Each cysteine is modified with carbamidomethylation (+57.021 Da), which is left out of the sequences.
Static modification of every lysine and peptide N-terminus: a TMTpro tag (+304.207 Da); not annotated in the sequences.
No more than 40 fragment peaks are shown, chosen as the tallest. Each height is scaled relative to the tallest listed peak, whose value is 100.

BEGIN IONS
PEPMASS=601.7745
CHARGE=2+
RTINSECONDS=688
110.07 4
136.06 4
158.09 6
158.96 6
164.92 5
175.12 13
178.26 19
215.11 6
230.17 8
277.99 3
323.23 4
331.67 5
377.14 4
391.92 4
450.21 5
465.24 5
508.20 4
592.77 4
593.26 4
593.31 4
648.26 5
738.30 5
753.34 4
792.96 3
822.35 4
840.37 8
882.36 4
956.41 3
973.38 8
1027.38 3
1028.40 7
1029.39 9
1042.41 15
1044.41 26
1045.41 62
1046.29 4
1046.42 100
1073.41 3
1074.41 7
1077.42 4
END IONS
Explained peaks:
175.12  y1
450.21  y4
738.30  y6
465.24  b1
593.31  b2
753.34  b3
840.37  b4
158.09  y1-NH3
215.11  y2-NH3
822.35  b4-H2O
592.77  precursor-H2O++
593.26  precursor-NH3++
Top hit: CQCSMGR
Certainty: very high, 99%
Other candidates: nothing close
Modifications: only the fixed ones; Molecular formula: C39[13C]7H80N14[15N]2O15S3; Calculated monoisotopic mass: 1201.5327 Da; Precursor mass error: +1.5 ppm; Intensity explained: 17%; Taxon: Mus musculus; Precursor neutral mass: 1201.534 Da

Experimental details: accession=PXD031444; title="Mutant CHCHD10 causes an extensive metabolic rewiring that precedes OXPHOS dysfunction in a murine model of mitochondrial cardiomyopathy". organism=Mus musculus. Enzymatic digestion was performed using trypsin. Instrument: Orbitrap Fusion Lumos (fragmentation by HCD).